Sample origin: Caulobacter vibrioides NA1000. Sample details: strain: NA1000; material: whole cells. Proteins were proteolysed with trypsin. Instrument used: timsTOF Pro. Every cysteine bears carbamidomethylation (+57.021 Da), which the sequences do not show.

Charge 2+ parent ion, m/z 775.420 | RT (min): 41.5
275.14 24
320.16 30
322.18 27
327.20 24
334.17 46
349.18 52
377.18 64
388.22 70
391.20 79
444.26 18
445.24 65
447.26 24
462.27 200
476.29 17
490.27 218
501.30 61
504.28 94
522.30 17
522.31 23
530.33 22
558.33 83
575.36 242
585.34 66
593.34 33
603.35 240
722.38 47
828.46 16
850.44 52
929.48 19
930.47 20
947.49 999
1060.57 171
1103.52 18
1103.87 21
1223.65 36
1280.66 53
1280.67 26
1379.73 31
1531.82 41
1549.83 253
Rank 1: LGVGYLPQEASIFR - 0.99
Chemical formula: C72H112N18O20
Calculated monoisotopic mass: 1548.8300 Da
Matched intensity: 80%
Precursor neutral mass: 1548.825 Da
Labelled peaks: {"internal VGY": 320.16, "y2": 322.18, "b4": 327.20, "internal GYL": 334.17, "internal GVGY": 377.18, "a5": 462.27, "b5": 490.27, "y4": 522.30, "a6": 575.36, "b6-18": 585.34, "y5": 593.34, "b6": 603.35, "y6": 722.38, "b8": 828.46, "y7": 850.44, "y8-18": 929.48, "y8-17": 930.47, "y8": 947.49, "y9": 1060.57, "y10": 1223.65, "y11": 1280.66, "y12": 1379.73, "p": 1549.83}